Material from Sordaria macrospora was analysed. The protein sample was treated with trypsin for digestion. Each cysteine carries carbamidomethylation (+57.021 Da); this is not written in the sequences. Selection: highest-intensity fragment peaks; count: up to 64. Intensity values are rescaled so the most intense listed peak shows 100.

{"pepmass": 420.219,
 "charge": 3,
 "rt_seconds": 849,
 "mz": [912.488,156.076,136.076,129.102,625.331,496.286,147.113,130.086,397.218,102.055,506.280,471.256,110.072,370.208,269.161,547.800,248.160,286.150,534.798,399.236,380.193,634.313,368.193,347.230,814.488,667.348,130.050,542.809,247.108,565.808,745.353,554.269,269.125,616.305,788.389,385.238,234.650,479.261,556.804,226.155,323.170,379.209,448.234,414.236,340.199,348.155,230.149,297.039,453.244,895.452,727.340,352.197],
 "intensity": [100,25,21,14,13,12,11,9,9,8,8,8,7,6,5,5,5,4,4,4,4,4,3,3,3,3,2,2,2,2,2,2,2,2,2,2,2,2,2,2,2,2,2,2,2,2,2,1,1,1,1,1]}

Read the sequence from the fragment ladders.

Charge 3+ and m/z 420.219 put the neutral mass of the precursor at 1257.635 Da.

With water plus a proton (19.018) as the starting point, the y ladder from the C-terminus reads:
y1 156.076: +137.058 = H
y2 269.161: +113.085 = L/I
y3 370.208: +101.047 = T
y4 471.256: +101.048 = T
y5 634.313: +163.057 = Y
Subtract the last y ion from the whole peptide (MH+): 624.33 = a gap that this step does not resolve

b-ion series, N-terminus onward, starting at 1.007 (a proton):
b2 226.155: +225.148 = possibly K + P (order not shown)
b3 340.199: +114.044 = N
b4 397.218: +57.019 = G
b5 496.286: +99.068 = V
b6 625.331: +129.045 = E
b7 788.389: +163.058 = Y

The steps fix <225.148>NGVEYTTLH, where a mass stands for residues that they leave open. Mass does not tell L from I, so L stands for either.

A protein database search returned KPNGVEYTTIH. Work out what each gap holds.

The gap of 225.148 is KP, calculated 225.148.
Its calculated mass is 1257.635 Da, and the precursor gives 1257.635.

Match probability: 0.99
Assigned peaks:
156.076 → y1+
269.161 → y2+
370.208 → y3+
471.256 → y4+
634.313 → y5+
226.155 → b2+
340.199 → b3+
397.218 → b4+
496.286 → b5+
625.331 → b6+
788.389 → b7+
352.197 → y3-H2O+
453.244 → y4-H2O+
616.305 → y5-H2O+
745.353 → y6-H2O+
323.170 → b3-NH3+
379.209 → b4-H2O+
380.193 → b4-NH3+
479.261 → b5-NH3+
269.125 → int(PNG)
368.193 → int(PNGV)
102.055 → immonium E
110.072 → immonium H
136.076 → immonium Y